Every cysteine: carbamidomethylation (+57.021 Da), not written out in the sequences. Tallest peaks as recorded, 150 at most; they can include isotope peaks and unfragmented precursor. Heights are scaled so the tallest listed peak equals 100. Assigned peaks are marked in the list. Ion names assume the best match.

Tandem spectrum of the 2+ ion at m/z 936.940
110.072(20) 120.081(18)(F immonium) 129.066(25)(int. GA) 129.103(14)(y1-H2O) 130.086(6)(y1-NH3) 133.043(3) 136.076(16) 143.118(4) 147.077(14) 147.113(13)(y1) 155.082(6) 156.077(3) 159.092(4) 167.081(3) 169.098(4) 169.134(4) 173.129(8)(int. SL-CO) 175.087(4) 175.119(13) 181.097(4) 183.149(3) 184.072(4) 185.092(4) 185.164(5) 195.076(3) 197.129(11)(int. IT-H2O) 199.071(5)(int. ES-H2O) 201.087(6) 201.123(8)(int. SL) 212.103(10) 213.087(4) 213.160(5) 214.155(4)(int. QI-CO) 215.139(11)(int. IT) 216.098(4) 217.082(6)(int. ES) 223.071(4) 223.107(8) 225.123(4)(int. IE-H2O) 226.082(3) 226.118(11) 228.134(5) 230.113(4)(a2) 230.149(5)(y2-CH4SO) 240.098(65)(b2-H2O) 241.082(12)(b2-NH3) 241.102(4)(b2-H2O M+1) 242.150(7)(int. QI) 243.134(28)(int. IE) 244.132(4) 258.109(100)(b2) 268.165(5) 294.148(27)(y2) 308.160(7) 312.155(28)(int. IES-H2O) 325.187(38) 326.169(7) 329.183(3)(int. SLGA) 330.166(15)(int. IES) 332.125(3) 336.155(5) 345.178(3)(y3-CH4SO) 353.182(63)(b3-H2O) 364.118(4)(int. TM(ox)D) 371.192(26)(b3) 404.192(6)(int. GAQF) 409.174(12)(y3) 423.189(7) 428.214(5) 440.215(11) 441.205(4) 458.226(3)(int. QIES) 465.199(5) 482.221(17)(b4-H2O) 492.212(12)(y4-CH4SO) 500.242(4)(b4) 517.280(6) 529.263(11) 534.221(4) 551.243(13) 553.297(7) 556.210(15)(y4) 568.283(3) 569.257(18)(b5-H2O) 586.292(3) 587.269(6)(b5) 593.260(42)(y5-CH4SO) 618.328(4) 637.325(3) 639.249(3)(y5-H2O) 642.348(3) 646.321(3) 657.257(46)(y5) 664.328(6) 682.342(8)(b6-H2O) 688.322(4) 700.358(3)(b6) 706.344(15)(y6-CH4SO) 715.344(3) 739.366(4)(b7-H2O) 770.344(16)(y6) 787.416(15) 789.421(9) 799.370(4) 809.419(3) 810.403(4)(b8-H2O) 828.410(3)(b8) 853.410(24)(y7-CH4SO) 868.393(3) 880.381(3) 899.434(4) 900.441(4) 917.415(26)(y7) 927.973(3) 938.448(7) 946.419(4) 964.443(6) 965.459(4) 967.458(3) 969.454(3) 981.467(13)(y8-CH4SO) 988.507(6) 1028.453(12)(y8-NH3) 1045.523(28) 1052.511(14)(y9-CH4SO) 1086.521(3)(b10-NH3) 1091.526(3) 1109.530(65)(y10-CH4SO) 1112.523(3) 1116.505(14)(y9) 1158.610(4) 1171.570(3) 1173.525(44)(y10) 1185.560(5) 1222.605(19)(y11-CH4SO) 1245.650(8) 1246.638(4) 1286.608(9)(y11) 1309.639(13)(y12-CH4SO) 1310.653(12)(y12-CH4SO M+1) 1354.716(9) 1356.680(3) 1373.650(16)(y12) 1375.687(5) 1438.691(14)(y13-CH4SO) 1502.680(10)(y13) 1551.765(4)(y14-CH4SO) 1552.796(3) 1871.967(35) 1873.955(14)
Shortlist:
1. EQIESLGAQFITM(ox)DM(ox)K (confident)
Chemical formula: C79H129N19O29S2 | Calculated mass: 1871.8645 Da | Bonds covered: 14 of 15 | Precursor neutral mass: 1871.865 Da

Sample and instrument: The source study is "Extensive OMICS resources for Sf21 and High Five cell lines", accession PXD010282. Species in the dataset: Spodoptera frugiperda and Trichoplusia ni. The sample: strain: Sf21; material: cells; extract: tryptic peptides, high pH reversed-phase prefractionated; method: MaxQuant Andromeda peak list, HCD FTMS. enzyme=trypsin. Fragment m/z values are singly charged equivalents where a charge could be assigned, and as recorded otherwise.